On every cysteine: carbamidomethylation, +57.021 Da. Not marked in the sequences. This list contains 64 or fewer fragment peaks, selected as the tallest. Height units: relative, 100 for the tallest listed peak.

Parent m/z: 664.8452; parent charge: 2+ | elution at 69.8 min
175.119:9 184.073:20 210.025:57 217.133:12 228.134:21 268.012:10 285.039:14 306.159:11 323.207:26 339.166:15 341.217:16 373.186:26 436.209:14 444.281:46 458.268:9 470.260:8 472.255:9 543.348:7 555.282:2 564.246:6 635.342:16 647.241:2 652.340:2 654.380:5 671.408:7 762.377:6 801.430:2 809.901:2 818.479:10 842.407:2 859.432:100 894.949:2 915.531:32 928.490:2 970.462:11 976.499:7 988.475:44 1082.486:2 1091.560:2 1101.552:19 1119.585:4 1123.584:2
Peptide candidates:
1) [Formyl]-AKIEPVVEEMR [moderate, 70%]
2) AK[Formyl]IEPVVEEMR [very weak, 15%]
The fragments leave the site open.
Measured neutral mass: 1327.676 Da
Marked peaks (best match): y7 (859.432), y8 (988.475), b3-H2O (323.207), b2 (228.134), y9 (1101.552), b3 (341.217), y2 (306.159), y8-H2O (970.462), y1 (175.119), b4 (470.260), y6 (762.377), y4 (564.246), y7-NH3 (842.407)

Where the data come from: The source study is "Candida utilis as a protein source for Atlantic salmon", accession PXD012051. Sample from Salmo salar. Experimental condition: material: blood plasma. Digested with trypsin. Instrument: Q Exactive.